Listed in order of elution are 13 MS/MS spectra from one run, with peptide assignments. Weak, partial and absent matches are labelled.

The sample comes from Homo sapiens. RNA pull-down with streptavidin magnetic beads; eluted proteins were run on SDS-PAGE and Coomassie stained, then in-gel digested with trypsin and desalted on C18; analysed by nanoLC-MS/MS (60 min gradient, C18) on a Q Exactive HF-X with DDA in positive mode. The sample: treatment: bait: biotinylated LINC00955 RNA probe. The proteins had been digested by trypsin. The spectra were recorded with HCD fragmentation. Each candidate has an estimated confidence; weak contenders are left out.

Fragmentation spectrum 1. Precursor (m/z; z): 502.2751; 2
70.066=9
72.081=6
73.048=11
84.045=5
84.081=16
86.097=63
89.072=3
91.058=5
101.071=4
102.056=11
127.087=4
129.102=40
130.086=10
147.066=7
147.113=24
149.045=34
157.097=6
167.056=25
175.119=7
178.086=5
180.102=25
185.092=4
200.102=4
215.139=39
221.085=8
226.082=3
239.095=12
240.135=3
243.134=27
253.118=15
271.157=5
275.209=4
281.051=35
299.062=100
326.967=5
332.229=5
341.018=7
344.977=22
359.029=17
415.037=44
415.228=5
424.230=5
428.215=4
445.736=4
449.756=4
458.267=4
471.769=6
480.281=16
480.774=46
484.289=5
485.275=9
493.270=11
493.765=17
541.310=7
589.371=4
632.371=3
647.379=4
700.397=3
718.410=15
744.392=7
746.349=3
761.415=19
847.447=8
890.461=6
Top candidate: LEEEK(carb)GKK
Assignment confidence: 65%
Also possible: (carb)-LEEEKGKK (20%)
The site of the modification is ambiguous.
Organism: Homo sapiens
Assigned peaks for the first candidate: E-H2O immonium (84.045); K-NH3 immonium (84.081); L/I immonium (86.097); E immonium (102.056); y1-H2O (129.102); y1-NH3 (130.086); y1 (147.113); a2 (215.139); b2 (243.134); y2 (275.209); y3 (332.229); y7++ (445.736); precursor-H2O++ (493.270); precursor-NH3++ (493.765); y5 (632.371); y6-NH3 (744.392); y6 (761.415); y7 (890.461)

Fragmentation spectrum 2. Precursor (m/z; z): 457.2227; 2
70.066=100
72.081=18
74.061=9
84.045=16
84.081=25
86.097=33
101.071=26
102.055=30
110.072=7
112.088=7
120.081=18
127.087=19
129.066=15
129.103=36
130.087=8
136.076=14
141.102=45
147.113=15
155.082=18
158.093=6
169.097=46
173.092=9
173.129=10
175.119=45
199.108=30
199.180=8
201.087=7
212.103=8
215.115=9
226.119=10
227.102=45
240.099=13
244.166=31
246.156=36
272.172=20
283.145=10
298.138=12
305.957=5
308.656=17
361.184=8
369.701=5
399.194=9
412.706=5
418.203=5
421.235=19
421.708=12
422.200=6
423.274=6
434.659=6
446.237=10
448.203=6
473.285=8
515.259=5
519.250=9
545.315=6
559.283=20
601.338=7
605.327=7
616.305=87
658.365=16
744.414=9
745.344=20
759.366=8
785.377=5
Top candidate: APEPTD(cam)AR
Assignment confidence: 75%
Also possible: none close
Assigned peaks: P immonium (70.066); T immonium (74.061); E-H2O immonium (84.045); E immonium (102.055); R-NH3 immonium (112.088); a2 (141.102); y1-NH3 (158.093); b2 (169.097); y1 (175.119); y2 (246.156); b3 (298.138); y5++ (308.656); y7-H2O++ (412.706); y3 (418.203); y7++ (421.708); y4 (519.250); y5 (616.305); y6 (745.344)

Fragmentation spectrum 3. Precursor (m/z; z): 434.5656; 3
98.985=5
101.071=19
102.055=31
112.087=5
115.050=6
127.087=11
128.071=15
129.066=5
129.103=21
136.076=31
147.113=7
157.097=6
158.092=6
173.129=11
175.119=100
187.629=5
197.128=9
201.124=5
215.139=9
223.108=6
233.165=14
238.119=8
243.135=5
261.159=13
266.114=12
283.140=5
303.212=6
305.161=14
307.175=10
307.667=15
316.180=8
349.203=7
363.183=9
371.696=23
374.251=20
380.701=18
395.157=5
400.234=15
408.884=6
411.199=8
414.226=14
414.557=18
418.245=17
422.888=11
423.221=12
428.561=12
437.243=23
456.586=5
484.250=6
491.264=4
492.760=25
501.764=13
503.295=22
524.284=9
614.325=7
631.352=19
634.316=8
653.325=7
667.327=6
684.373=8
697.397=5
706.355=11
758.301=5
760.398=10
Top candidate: QK(carb)ELEQEAKR
Assignment confidence: 90%
Also possible: none close
Mods: carbamylation on K2 | Monoisotopic mass: 1300.6735 Da | Backbone bonds with an ion: 8 of 9 | Organism: Homo sapiens
Assigned peaks: a1 (101.071); E immonium (102.055); R-NH3 immonium (112.087); y1-NH3 (158.092); y1 (175.119); y3++ (187.629); internal EL-CO (215.139); internal EL (243.135); b2-NH3 (283.140); y2 (303.212); y5-H2O++ (307.175); y5-NH3++ (307.667); y5++ (316.180); y6-H2O++ (371.696); y3 (374.251); y6++ (380.701); b3-H2O (411.199); precursor-H2O+++ (428.561); y7++ (437.243); y8-H2O++ (492.760); y8++ (501.764); y4 (503.295); b4-H2O (524.284); y5-NH3 (614.325); y5 (631.352); b5-H2O (653.325); y6 (760.398)

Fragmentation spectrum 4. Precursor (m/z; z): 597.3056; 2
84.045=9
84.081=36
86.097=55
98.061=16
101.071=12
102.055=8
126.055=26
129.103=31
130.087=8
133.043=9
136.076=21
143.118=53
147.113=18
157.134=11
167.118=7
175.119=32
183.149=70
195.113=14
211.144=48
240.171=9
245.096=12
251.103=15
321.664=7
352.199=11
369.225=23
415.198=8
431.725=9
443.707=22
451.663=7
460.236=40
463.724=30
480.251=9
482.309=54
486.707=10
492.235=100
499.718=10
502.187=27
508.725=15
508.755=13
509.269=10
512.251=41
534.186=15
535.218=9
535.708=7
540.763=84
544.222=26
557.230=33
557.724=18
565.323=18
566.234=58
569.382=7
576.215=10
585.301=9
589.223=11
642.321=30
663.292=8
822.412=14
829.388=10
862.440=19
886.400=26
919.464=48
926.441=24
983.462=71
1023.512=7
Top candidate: LPPPM(ox)PPSE(cam)R
Assignment confidence: 60%
Also possible: none close
Assigned peaks: L/I immonium (86.097); y1 (175.119); a2 (183.149); b2 (211.144); y5++ (321.664); y7++ (443.707); y8-CH4SO++ (460.236); y8++ (492.235); y9++ (540.763); y5 (642.321); y7-CH4SO (822.412); y8-CH4SO (919.464); y8 (983.462)

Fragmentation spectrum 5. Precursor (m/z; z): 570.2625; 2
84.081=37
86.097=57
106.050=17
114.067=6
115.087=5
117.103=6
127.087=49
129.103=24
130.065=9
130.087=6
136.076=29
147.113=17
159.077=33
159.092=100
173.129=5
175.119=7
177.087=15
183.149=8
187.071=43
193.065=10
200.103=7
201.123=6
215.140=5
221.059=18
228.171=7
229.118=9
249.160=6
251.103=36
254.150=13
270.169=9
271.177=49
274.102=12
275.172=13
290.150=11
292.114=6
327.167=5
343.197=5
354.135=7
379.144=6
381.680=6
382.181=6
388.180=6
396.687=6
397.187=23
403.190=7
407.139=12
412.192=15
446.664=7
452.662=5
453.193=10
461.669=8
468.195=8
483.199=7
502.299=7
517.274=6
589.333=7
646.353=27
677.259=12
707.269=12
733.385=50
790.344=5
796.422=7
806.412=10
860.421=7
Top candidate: M(diox)GWSGSGGLGAK
Assignment confidence: 75%
Also possible: MGW(diox)SGSGGLGAK (10%)
The site of the modification is ambiguous.
Organism: Homo sapiens
Assigned peaks for the first candidate: K-NH3 immonium (84.081); L/I immonium (86.097); y1-H2O (129.103); y1-NH3 (130.087); y1 (147.113); W immonium (159.092); a2 (193.065); y2-NH3 (201.123); b2 (221.059); y3 (275.172); a3 (379.144); b3 (407.139); y6 (502.299); y7 (589.333); y8 (646.353); y9 (733.385)

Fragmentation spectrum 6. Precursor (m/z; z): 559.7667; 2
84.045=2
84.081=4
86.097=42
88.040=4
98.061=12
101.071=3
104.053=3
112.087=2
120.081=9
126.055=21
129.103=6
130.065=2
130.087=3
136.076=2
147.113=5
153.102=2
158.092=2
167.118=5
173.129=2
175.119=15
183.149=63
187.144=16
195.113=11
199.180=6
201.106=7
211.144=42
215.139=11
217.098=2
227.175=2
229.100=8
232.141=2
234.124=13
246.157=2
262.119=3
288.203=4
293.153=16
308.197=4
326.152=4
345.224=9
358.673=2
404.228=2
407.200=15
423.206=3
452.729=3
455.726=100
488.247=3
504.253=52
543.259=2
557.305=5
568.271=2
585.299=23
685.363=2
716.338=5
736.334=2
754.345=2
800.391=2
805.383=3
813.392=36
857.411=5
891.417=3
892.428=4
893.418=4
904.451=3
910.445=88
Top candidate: NFGDQPD(cam)IR
Assignment confidence: 40%
Also possible: none close
Assigned peaks: Q-NH3 immonium (84.045); L/I immonium (86.097); D immonium (88.040); Q immonium (101.071); R-NH3 immonium (112.087); F immonium (120.081); y1-NH3 (158.092); y1 (175.119); a2 (234.124); b2 (262.119); y2 (288.203); y4 (557.305); y5 (685.363); y6 (800.391); y7 (857.411)

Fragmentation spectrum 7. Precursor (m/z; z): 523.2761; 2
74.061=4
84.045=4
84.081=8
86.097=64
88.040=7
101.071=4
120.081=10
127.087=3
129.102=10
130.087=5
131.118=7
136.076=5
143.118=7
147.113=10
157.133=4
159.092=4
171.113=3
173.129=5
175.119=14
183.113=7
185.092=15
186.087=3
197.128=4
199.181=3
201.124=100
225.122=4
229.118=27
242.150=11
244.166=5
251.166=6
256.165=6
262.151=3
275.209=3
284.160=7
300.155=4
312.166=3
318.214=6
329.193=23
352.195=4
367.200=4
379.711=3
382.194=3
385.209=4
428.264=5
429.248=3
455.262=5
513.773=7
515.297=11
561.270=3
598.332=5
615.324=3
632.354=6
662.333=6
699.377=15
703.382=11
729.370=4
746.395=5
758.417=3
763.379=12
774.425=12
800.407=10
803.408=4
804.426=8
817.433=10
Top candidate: DIANWQK(carb)K
Assignment confidence: 90%
Also possible: none close
Mods: carbamylation on K7 | Monoisotopic mass: 1044.5352 Da | Backbone bonds with an ion: 5 of 7 | Organism: Homo sapiens
Assigned peaks: Q-NH3 immonium (84.045); K-NH3 immonium (84.081); L/I immonium (86.097); a1 (88.040); Q immonium (101.071); y1-H2O (129.102); y1-NH3 (130.087); y1 (147.113); W immonium (159.092); internal AN (186.087); a2 (201.124); b2 (229.118); b3 (300.155); y2 (318.214); y3-H2O (428.264); y3-NH3 (429.248); y4-NH3 (615.324); y4 (632.354); y5-NH3 (729.370); y5 (746.395); y6-NH3 (800.407); y6 (817.433)

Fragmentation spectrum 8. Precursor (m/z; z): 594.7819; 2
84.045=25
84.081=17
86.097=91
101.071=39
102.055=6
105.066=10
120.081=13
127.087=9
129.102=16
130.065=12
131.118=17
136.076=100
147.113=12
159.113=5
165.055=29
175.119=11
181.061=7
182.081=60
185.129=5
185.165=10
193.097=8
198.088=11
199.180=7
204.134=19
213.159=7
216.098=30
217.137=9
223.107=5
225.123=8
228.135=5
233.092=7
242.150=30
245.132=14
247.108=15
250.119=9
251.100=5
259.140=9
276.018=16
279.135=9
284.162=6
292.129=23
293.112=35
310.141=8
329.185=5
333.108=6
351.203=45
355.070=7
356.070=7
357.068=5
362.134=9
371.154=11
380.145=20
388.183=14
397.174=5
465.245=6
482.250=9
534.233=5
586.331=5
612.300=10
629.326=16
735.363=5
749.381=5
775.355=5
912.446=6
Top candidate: LQSK(carb)EYSQY
Assignment confidence: 90%
Also possible: none close
Mods: carbamylation on K4 | Monoisotopic mass: 1187.5459 Da | Backbone bonds with an ion: 6 of 8 | Organism: Homo sapiens
Assigned peaks: E-H2O immonium (84.045); L/I immonium (86.097); Q immonium (101.071); E immonium (102.055); Y immonium (136.076); y1 (182.081); internal QS-H2O (198.088); internal QS (216.098); b2-NH3 (225.123); b2 (242.150); internal SK(carb) (259.140); y2-H2O (292.129); y2-NH3 (293.112); y2 (310.141); b3 (329.185); y3-NH3 (380.145); b6-NH3++ (388.183); y3 (397.174); b5-NH3 (612.300); b5 (629.326); b6-NH3 (775.355)

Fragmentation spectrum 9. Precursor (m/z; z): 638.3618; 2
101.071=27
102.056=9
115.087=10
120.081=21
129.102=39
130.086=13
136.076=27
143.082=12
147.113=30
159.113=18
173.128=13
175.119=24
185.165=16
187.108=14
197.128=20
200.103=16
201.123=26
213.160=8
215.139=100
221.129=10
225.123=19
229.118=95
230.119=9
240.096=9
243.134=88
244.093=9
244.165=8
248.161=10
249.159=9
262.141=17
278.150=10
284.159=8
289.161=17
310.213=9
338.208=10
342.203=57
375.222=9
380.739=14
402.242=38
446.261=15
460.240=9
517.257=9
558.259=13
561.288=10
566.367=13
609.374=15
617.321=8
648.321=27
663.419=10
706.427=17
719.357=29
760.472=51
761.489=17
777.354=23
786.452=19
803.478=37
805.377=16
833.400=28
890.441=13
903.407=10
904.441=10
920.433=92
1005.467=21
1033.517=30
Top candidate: VEIMPPPPK(carb)PK
Assignment confidence: 90%
Also possible: none close
Mods: carbamylation on K9 | Monoisotopic mass: 1274.7057 Da | Backbone bonds with an ion: 7 of 10 | Organism: Homo sapiens
Assigned peaks: E immonium (102.056); y1-H2O (129.102); y1-NH3 (130.086); y1 (147.113); a2 (201.123); b2 (229.118); y2 (244.165); b3 (342.203); y7++ (402.242); y5 (609.374); y6 (706.427); y7-NH3 (786.452); y7 (803.478)

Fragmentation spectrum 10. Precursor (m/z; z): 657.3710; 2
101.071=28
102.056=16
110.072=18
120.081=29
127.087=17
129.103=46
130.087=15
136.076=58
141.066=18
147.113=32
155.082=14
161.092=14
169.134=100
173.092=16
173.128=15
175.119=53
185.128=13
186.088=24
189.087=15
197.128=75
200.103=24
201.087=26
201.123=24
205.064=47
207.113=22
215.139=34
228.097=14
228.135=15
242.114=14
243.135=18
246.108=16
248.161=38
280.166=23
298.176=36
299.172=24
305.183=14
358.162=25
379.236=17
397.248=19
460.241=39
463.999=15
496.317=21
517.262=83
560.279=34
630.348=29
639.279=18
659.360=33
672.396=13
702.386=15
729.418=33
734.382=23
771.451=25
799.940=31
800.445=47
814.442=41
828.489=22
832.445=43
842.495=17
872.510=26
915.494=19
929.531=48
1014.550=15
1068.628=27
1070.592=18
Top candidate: STPVTVVLPD(cam)TK
Assignment confidence: 60%
Also possible: (cam)-STPVTVVLPDTK (10%)
The site of the modification is ambiguous.
Assigned peaks for the first candidate: y1-H2O (129.103); y1-NH3 (130.087); y1 (147.113); a2 (161.092); b2 (189.087); y2 (248.161); y4 (517.262); y5 (630.348); y6 (729.418); y7 (828.489); y8 (929.531)

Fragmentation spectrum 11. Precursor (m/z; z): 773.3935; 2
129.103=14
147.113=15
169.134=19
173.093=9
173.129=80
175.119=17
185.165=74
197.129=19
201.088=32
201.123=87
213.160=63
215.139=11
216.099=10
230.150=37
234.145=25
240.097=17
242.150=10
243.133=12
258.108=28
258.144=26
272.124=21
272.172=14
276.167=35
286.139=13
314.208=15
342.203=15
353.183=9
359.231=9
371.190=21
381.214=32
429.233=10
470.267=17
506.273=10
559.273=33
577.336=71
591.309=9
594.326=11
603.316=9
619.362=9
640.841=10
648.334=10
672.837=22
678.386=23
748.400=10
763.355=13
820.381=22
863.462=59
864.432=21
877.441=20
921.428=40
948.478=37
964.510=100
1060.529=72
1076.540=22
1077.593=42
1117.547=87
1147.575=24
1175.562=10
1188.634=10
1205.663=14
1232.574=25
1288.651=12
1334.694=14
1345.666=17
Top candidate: TVLDPVTGD(cam)LSDTR
Assignment confidence: 40%
Also possible: TVLDPVTGDLSD(cam)TR (30%)
The site of the modification is ambiguous.
Assigned peaks for the first candidate: a2 (173.129); y1 (175.119); b2 (201.123); internal VTG (258.144); y2 (276.167); b3 (314.208); b4 (429.233); y10++ (559.273); y5 (591.309); y6 (763.355); y7 (820.381); y8 (921.428); y10 (1117.547); y11 (1232.574); y12 (1345.666)

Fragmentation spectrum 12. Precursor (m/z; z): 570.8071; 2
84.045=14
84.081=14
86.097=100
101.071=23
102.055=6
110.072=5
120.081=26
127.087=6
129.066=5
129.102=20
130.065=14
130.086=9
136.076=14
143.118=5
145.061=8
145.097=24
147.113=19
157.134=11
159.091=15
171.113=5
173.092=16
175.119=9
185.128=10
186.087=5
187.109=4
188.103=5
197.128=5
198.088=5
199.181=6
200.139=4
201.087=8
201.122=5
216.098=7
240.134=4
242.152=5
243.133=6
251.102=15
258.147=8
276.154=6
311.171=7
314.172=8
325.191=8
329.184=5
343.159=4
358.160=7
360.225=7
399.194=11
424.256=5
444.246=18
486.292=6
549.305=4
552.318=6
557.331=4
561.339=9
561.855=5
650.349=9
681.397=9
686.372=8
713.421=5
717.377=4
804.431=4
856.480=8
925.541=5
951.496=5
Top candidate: TAFK(carb)NFIEK
Assignment confidence: 65%
Also possible: (carb)-TAFKNFIEK (5%)
The site of the modification is ambiguous.
Assigned peaks for the first candidate: E-H2O immonium (84.045); K-NH3 immonium (84.081); L/I immonium (86.097); E immonium (102.055); F immonium (120.081); y1-H2O (129.102); y1-NH3 (130.086); a2 (145.097); y1 (147.113); b2 (173.092); y2-H2O (258.147); y2 (276.154); y5 (650.349); y6-NH3 (804.431); y7-NH3 (951.496)

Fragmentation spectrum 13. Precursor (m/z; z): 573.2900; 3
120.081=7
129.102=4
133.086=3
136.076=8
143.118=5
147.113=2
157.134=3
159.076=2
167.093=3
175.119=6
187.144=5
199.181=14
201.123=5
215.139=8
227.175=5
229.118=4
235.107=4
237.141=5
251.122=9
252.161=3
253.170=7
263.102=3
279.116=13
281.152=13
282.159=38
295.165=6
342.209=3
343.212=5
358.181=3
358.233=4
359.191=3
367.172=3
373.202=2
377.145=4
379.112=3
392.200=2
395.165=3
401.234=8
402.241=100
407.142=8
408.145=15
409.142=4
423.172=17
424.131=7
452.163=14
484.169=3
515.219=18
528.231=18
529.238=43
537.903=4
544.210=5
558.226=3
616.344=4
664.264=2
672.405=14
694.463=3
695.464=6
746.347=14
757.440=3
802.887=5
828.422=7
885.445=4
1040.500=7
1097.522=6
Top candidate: LLAEGHPD(cam)PDAELQR
Assignment confidence: 10%
Also possible: LLAEGH(cam)PDPDAELQR (10%); LLAE(cam)GHPDPDAELQR (10%)
The site of the modification is ambiguous.
Assigned peaks for the first candidate: y1 (175.119); a2 (199.181); b2 (227.175); y5 (616.344); y13++ (746.347); y14++ (802.887); y7 (828.422); y9 (1097.522)